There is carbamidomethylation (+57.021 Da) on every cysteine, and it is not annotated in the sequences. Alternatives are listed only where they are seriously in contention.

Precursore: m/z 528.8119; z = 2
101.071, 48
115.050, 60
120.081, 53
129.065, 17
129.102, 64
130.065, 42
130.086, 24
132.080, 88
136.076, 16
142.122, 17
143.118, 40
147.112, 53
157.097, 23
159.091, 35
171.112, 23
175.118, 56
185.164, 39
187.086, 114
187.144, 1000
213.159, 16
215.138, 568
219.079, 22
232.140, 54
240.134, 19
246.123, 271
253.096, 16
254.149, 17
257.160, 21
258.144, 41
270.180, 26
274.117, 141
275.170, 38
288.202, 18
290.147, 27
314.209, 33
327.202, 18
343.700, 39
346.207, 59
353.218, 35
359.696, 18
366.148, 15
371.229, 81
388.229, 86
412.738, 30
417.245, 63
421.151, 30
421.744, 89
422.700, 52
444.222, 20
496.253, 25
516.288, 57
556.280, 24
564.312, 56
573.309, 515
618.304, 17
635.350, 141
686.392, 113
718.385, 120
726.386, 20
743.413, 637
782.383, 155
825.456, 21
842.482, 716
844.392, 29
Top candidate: TIVGIGQGVGR
Confidence: confident, 99%
PTMs: none
Chemical formula: C45H81N15O14
Precursor mass error: +0.5 ppm
Intensity explained: 69%
Protein: PITH domain-containing protein (Mp_5g06260, A0AAF6BFI5)
Position in protein: 207-217
Protein's organism: Marchantia polymorpha
Observed mass: 1055.609 Da
Order not fixed by the main ion series: T1-I2, G8-V9
Ions assigned:
101.071, 48 imm. Q
115.050, 60 ?
120.081, 53 ?
129.065, 17 ?
129.102, 64 int VG-CO
130.065, 42 ?
130.086, 24 ?
132.080, 88 ?
136.076, 16 ?
142.122, 17 ?
143.118, 40 int GI-CO
147.112, 53 ?
157.097, 23 int VG
159.091, 35 ?
171.112, 23 int GI
175.118, 56 y1
185.164, 39 int IV-CO
187.086, 114 ?
187.144, 1000 a2
213.159, 16 int IV
215.138, 568 b2
219.079, 22 ?
232.140, 54 y2
240.134, 19 ?
246.123, 271 ?
253.096, 16 ?
254.149, 17 ?
257.160, 21 ?
258.144, 41 ?
270.180, 26 int IVG
274.117, 141 ?
275.170, 38 ?
288.202, 18 ?
290.147, 27 ?
314.209, 33 b3
327.202, 18 int VGIG
343.700, 39 y7²⁺
346.207, 59 ?
353.218, 35 b4-H2O
359.696, 18 ?
366.148, 15 ?
371.229, 81 b4
388.229, 86 y4
412.738, 30 ?
417.245, 63 ?
421.151, 30 ?
421.744, 89 y9²⁺
422.700, 52 ?
444.222, 20 ?
496.253, 25 ?
516.288, 57 y5
556.280, 24 y6-NH3
564.312, 56 ?
573.309, 515 y6
618.304, 17 ?
635.350, 141 ?
686.392, 113 y7
718.385, 120 ?
726.386, 20 y8-NH3
743.413, 637 y8
782.383, 155 ?
825.456, 21 y9-NH3
842.482, 716 y9
844.392, 29 ?
Likely co-fragmented peptide: SWM(+15.99)AFAAQK, 2+, precursor 528.25. Ions: y1 = 147.112, b2 = 274.117, y2 = 275.170, y3 = 346.207, y4 = 417.245, b3 = 421.151, y5 = 564.312, y6 = 635.350, y7 = 782.383

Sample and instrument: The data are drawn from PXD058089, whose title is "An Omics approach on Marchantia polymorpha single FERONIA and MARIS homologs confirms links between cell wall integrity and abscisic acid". The sample originates from Marchantia polymorpha. Experimental condition: run type: fraction series; material: thallus with rhizoids; pooled conditions: Tak-1, Tak-2, Mpfer-1, Mpmri-1; extract: strong cation exchange fractionation; fraction: SCX fraction 8. Digestion of the proteins employed trypsin. Acquisition: HCD on Q Exactive Plus.